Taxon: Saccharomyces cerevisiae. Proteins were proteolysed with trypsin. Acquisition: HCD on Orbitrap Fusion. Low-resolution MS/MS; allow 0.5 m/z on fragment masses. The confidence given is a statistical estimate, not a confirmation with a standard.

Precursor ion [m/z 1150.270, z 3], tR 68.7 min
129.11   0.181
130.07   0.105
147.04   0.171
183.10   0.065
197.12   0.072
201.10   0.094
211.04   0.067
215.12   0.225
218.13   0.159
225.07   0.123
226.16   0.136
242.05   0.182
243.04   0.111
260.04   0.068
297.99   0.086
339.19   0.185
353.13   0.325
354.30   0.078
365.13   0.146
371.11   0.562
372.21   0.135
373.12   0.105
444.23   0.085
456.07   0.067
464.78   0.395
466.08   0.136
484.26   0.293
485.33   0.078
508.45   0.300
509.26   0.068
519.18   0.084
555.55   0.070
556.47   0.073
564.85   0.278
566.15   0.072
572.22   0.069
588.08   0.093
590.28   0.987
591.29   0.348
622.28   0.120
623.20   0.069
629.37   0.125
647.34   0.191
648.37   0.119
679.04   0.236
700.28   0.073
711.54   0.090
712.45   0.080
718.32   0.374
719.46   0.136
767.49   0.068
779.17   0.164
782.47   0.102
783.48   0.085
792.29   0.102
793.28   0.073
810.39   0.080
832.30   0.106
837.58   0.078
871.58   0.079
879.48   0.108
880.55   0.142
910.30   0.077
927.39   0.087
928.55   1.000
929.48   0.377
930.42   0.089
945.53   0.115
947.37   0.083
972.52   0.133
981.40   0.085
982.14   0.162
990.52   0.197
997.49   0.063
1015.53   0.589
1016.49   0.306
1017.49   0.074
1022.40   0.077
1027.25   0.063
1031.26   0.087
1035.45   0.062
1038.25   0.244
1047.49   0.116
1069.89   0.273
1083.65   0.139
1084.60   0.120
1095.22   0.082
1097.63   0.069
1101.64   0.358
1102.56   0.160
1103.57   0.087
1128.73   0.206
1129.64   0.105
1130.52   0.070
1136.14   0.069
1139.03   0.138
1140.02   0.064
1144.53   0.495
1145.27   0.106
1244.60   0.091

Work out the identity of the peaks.
y1	147.04
y2	218.13
y3	365.13
y3++	183.10
y5	590.28
y8	928.55
y8++	464.78
y9	1015.53
y9++	508.45
y10	1128.73
y10++	564.85
y11++	622.28
y12++	679.04
y14++	779.17
b3	371.11
b4	484.26
b5	647.34
b7	832.30
b8	945.53
b13++	810.39
b16++	947.37
b17++	990.52
b18++	1047.49
y1-H2O	129.11
y2-NH3	201.10
y5-H2O	572.22
y9-H2O	997.49
b2-H2O	225.07
b3-H2O	353.13
b17-H2O++	981.40
a2	215.12
b6 or y6	718.32
b9 or b29+++	1101.64
p-H2O+++	1144.53
b3-H2O M+1	354.30
b3 M+1	372.21
b4 M+1	485.33
y5 M+1	591.29
y8 M+1	929.48
y9 M+1	1016.49
y10 M+1	1129.64

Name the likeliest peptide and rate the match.
1. ELQLYANLRPC[Carbamidomethyl]NFASDSLLDLSPIKPQFAK, secure

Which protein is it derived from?
3-isopropylmalate dehydrogenase (LEU2, P04173), residues 99 to 128.

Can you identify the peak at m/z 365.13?
m/z 365.13 = y3; the last 3 residues (FAK), charge 1+.

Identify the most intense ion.
The m/z 928.55 peak is y8, meaning the last 8 residues (PIKPQFAK), charge 1+.

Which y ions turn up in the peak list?
y1, y2, y3, y5, y8, y9, y10, y11, y12 and y14.